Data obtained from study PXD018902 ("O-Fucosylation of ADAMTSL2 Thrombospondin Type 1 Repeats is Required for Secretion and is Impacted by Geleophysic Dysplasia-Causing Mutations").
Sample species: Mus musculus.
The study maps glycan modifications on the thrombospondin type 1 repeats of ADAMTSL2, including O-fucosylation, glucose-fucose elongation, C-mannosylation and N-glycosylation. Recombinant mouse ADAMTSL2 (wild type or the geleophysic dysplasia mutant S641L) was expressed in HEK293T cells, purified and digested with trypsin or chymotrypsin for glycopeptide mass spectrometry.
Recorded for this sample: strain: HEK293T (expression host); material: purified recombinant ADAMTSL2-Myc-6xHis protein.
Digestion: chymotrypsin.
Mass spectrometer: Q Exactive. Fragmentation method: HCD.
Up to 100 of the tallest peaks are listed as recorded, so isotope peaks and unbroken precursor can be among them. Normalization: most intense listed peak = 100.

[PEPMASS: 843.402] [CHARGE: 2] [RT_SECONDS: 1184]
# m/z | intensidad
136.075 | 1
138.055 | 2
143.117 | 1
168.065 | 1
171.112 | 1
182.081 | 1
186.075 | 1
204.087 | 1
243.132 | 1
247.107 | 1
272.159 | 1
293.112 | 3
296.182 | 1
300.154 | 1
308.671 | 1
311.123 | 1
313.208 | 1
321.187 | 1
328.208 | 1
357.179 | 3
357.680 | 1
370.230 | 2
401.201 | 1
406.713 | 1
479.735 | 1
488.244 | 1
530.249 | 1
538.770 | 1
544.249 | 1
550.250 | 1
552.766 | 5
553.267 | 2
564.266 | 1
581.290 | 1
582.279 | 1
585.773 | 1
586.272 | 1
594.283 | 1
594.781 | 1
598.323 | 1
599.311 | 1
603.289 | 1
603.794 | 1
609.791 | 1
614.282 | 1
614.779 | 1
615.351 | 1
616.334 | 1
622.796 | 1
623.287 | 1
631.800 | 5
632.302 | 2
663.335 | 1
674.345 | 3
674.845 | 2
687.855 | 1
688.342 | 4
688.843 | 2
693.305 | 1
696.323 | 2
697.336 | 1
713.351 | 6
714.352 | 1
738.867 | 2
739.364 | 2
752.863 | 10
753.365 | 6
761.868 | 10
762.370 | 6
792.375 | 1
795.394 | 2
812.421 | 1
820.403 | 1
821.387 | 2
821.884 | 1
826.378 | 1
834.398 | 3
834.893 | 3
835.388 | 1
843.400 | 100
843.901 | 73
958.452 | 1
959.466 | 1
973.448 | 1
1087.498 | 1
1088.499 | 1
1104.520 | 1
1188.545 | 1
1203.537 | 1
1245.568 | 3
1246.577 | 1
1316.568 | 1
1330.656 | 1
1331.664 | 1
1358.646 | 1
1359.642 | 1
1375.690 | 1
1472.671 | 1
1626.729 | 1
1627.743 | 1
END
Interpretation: [+57.0215]-RRPMDVYETGIEY
Conf.: 0.90
Molecular formula: C73H112N20O24S
Monoisotopic mass: 1684.7879 Da
Cleavages seen: 11 of 12
Organism: Mus musculus
Measured neutral mass: 1684.789 Da
Stretches of unproven order: P3-M4
Interpreted peaks: 136.075: immonium Y, 143.117: int GI-28, 171.112: int GI, 182.081: y1, 243.132: int IE, 272.159: int TGI, 293.112: y2-18, 300.154: int GIE, 311.123: y2, 370.230: b2, 401.201: int ETGI, 406.713: b6^2, 479.735: b7-17^2, 488.244: b7^2, 544.249: b8-17^2, 552.766: b8^2, 553.267: b8^2 isotope, 564.266: y5-18, 582.279: y5, 594.283: b9-18^2, 594.781: b9-18^2 isotope, 598.323: b4, 603.289: b9^2, 603.794: b9^2 isotope, 622.796: b10-18^2, 623.287: b10-17^2, 631.800: b10^2, 632.302: b10^2 isotope, 688.342: b11^2, 688.843: b11^2 isotope, 693.305: y6-18, 696.323: b5-17, 713.351: b5, 714.352: b5 isotope, 752.863: b12^2, 753.365: b12^2 isotope, 795.394: b6-17, 812.421: b6, 834.398: prec-18^2, 834.893: prec-18^2 isotope, 835.388: prec-18^2 2nd isotope, 843.400: prec^2, 843.901: prec^2 isotope, 958.452: b7-17, 973.448: y8, 1087.498: b8-17, 1088.499: b8-17 isotope, 1104.520: b8, 1188.545: b9-17, 1245.568: b10-17, 1246.577: b10-17 isotope, 1316.568: y11, 1358.646: b11-17, 1359.642: b11-17 isotope, 1472.671: y12